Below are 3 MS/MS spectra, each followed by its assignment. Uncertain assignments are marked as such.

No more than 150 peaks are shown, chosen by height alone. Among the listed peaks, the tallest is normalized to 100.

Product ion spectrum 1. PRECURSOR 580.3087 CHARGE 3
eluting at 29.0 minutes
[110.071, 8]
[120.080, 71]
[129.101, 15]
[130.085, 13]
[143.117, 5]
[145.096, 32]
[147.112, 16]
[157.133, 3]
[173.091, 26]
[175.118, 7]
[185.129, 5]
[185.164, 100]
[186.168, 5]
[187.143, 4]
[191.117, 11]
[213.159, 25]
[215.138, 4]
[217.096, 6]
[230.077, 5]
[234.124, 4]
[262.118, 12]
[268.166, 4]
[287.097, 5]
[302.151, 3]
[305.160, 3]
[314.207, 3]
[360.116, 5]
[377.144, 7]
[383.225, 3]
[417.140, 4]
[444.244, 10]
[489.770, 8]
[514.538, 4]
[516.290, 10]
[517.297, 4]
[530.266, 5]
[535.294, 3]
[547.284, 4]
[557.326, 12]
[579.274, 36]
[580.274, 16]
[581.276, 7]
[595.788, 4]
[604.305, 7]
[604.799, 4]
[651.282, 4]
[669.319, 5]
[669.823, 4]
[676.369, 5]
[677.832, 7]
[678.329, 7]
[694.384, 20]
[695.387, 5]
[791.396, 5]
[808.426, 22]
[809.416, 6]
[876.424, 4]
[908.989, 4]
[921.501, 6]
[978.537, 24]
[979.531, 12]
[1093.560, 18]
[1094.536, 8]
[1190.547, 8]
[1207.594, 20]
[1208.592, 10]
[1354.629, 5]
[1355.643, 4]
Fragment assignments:
  147.112 y1
  444.244 y4
  557.326 y5
  694.384 y6
  808.426 y7
  978.537 y9
  489.770 y9^2
  1093.560 y10
  547.284 y10^2
  1207.594 y11
  604.305 y11^2
  677.832 y12^2
  213.159 b2
  314.207 b3
  129.101 y1-H2O
  130.085 y1-NH3
  676.369 y6-H2O
  791.396 y7-NH3
  595.788 y11-NH3^2
  669.319 y12-NH3^2
  185.164 a2
  145.096 int(TA-CO)
  173.091 int(TA)
  187.143 int(IT-CO)
  215.138 int(IT)
  230.077 int(ND)
  234.124 int(FN-CO)
  262.118 int(FN)
  287.097 int(NDG)
  377.144 int(FND)
  110.071 Imm-H
  120.080 Imm-F
  186.168 a2 iso1
  669.823 y12-NH3^2 iso1
  678.329 y12^2 iso1
  695.387 y6 iso1
  1208.592 y11 iso1
Hits: {"VITAFNDGLNHLD[Dehydrated]SLK": "medium, 80%", "VITAFNDGLNHLDS[Dehydrated]LK": "very low, 10%"}
The doubt is over which residue is modified.
Precursor neutral mass: 1737.904 Da

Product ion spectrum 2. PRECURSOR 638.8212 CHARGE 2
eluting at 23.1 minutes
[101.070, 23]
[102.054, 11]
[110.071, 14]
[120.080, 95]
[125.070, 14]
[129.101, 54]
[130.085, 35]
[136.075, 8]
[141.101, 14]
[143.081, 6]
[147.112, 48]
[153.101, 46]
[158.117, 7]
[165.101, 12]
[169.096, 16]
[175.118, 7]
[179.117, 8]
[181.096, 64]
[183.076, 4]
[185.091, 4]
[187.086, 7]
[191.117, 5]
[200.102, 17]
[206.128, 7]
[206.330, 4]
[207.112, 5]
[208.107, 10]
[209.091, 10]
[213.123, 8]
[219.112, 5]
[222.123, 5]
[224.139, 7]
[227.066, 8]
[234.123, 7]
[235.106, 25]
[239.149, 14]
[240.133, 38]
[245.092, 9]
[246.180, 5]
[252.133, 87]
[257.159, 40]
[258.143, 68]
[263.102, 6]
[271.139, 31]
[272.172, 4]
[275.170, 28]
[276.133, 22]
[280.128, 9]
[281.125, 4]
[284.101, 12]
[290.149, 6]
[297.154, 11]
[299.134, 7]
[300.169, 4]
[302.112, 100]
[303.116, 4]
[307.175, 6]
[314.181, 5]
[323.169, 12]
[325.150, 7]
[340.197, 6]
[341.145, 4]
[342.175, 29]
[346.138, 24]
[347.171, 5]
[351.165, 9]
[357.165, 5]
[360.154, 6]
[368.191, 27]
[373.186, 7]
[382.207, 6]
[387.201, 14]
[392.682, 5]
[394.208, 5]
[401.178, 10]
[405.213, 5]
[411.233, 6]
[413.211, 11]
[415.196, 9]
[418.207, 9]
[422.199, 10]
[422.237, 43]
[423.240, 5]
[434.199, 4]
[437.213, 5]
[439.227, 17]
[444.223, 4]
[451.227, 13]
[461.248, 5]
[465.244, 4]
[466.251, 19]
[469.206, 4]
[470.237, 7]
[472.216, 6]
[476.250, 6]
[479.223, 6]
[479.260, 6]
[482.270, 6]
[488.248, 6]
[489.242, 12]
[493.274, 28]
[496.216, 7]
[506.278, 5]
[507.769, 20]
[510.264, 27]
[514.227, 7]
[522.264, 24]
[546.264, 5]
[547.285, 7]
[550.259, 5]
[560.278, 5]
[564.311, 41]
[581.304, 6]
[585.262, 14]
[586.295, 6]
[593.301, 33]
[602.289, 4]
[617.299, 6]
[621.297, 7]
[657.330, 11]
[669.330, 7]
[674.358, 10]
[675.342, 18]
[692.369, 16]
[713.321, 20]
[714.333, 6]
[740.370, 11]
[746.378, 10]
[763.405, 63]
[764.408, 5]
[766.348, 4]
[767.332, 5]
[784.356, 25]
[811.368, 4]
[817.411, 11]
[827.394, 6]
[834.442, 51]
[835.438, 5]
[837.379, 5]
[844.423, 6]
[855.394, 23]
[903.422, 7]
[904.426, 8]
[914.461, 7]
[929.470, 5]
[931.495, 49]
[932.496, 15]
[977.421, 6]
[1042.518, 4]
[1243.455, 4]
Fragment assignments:
  147.112 y1
  275.170 y2
  422.237 y3
  493.274 y4
  564.311 y5
  692.369 y6
  763.405 y7
  382.207 y7^2
  834.442 y8
  931.495 y9
  466.251 y9^2
  507.769 y10^2
  581.304 y11^2
  263.102 b2
  346.138 b3
  514.227 b5
  585.262 b6
  713.321 b7
  784.356 b8
  855.394 b9
  129.101 y1-H2O
  130.085 y1-NH3
  257.159 y2-H2O
  258.143 y2-NH3
  405.213 y3-NH3
  476.250 y4-NH3
  547.285 y5-NH3
  675.342 y6-NH3
  746.378 y7-NH3
  817.411 y8-NH3
  914.461 y9-NH3
  245.092 b2-H2O
  496.216 b5-H2O
  766.348 b8-H2O
  767.332 b8-NH3
  837.379 b9-H2O
  235.106 a2
  827.394 a9
  141.101 int(PA-CO)
  143.081 int(AA)
  153.101 int(T[Dehydrated]P-CO)
  169.096 int(PA)
  181.096 int(T[Dehydrated]P)
  191.117 int(AF-CO)
  200.102 int(AQ)
  219.112 int(AF)
  234.123 int(T[Dehydrated]PA-H2O)
  240.133 int(PAA)
  252.133 int(T[Dehydrated]PA)
  271.139 int(AAQ)
  276.133 int(FQ)
  290.149 int(AAF)
  323.169 int(T[Dehydrated]PAA)
  342.175 int(AAQA)
  347.171 int(AFQ)
  368.191 int(PAAQ)
  418.207 int(QAAF)
  439.227 int(PAAQA)
  510.264 int(PAAQAA)
  101.070 Imm-Q
  120.080 Imm-F
  423.240 y3 iso1
  764.408 y7 iso1
  835.438 y8 iso1
  932.496 y9 iso1
Hits: {"DFT[Dehydrated]PAAQAAFQK": "medium, 75%", "D[Dehydrated]FTPAAQAAFQK": "very low, 15%"}
The doubt is over which residue is modified.
Precursor neutral mass: 1275.628 Da

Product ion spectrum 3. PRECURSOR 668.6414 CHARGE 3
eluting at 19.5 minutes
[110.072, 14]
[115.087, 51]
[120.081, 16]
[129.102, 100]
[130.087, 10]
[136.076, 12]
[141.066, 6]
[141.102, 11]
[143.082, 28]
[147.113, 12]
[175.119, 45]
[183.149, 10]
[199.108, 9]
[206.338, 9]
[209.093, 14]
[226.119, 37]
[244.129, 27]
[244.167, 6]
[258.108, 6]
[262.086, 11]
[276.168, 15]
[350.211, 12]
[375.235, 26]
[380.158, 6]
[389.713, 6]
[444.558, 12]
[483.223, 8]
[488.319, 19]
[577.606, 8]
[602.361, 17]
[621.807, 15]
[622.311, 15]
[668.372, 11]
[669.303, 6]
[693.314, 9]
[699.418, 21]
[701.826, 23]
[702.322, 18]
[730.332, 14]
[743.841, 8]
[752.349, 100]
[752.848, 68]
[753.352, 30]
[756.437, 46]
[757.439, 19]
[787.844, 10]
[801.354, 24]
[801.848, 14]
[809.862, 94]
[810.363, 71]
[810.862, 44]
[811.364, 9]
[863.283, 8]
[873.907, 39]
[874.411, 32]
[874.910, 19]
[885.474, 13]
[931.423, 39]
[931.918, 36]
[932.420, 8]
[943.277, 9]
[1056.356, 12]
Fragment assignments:
  175.119 y1
  276.168 y2
  375.235 y3
  488.319 y4
  602.361 y5
  699.418 y6
  350.211 y6^2
  756.437 y7
  621.807 y11^2
  701.826 y12^2
  752.349 y13^2
  809.862 y14^2
  873.907 y15^2
  931.423 y16^2
  143.082 b2
  258.108 b3
  693.314 y12-NH3^2
  743.841 y13-NH3^2
  801.354 y14-NH3^2
  483.223 b5-H2O
  115.087 a2
  244.129 int(DK)
  262.086 int(TC[Carbamidomethyl])
  120.081 Imm-F
  622.311 y11^2 iso1
  702.322 y12^2 iso1
  752.848 y13^2 iso1
  753.352 y13^2 iso2
  757.439 y7 iso1
  810.363 y14^2 iso1
  810.862 y14^2 iso2
  811.364 y14^2 iso3
  874.411 y15^2 iso1
  874.910 y15^2 iso2
  931.918 y16^2 iso1
  932.420 y16^2 iso2
Hits: {"AADKDTC[Carbamidomethyl]FSTEGPNLVTR plus a sodium ion in place of a proton (+21.982 Da), site not determined": "fairly high, 90%"}
Precursor neutral mass: 2002.902 Da

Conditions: Digestion of the proteins employed trypsin. MS instrument: Q Exactive | fragmentation: HCD.